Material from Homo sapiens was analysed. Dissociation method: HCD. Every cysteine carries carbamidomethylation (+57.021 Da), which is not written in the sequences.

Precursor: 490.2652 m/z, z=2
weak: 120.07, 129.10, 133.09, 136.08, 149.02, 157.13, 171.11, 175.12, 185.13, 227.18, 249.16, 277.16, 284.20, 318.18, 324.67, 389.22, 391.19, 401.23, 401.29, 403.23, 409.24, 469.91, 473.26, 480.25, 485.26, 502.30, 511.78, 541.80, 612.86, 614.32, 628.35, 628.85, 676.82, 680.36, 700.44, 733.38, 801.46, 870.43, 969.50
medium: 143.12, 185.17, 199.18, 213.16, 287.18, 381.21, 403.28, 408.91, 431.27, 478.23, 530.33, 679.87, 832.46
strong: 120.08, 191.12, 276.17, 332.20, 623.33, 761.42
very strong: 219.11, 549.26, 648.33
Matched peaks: imm F = 120.08; VA-CO internal = 143.12; AI-CO internal = 157.13; VA internal = 171.11; y1 = 175.12; AI internal = 185.13; IV-CO internal = 185.17; a2 = 191.12; IV internal = 213.16; b2 = 219.11; y2 = 276.17; AIV internal = 284.20; y6^2+ = 324.67; b3 = 332.20; y7^2+ = 381.21; y3 = 391.19; b4 = 431.27; y4 = 478.23; b5 = 502.30; y5 = 549.26; y6 = 648.33; y7 = 761.42; y8 = 832.46
Rank 1: FAIVASDTR [99%]
Modifications: none
Formula: C43H70N12O14
Matched intensity: 78%
Bonds covered: 8 of 8
Protein's organism: Homo sapiens
Order taken from the database: none